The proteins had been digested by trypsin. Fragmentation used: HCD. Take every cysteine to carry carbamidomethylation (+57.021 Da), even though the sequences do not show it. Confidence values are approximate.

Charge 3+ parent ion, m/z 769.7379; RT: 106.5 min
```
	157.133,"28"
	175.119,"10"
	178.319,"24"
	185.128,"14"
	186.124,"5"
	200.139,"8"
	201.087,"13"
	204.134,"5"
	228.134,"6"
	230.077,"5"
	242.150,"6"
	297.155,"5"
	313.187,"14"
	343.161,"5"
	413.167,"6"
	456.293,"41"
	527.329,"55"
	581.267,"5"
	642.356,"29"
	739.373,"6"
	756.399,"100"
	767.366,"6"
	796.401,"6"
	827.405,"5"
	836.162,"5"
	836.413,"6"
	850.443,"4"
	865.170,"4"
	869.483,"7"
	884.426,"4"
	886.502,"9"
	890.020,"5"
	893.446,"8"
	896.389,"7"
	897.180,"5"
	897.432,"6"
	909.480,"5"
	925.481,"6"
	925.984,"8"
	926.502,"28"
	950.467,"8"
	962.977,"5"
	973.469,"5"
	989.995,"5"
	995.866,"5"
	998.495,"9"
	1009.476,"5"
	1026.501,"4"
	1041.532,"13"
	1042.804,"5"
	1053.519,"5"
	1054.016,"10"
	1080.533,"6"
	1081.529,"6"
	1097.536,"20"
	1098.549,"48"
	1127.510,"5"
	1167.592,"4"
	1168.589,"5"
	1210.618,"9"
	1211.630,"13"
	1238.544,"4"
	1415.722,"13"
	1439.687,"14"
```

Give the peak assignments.
y1 (175.119), y4 (456.293), y5 (527.329), y6 (642.356), y7 (756.399), y8 (869.483), y9 (926.502), y10 (1041.532), y11 (1098.549), y12 (1211.630), y14 (1415.722), b2 (185.128), b3 (313.187), y7-NH3 (739.373), y9-NH3 (909.480), y11-H2O (1080.533), y11-NH3 (1081.529), y21-NH3 2+ (1053.519), a2 (157.133), internal-IN-CO (200.139), internal-IN (228.134), internal-ND (230.077), internal-LQ (242.150), internal-IND (343.161), y21-NH3 2+ isotope (1054.016)

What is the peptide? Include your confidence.
ALQANGHTVGFLGDGINDAPALR
ID confidence: 90%
Alternative assignments: n/a

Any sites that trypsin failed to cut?
Zero missed sites.

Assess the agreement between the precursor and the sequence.
Error +6.6 ppm vs. calculated m/z 769.7329.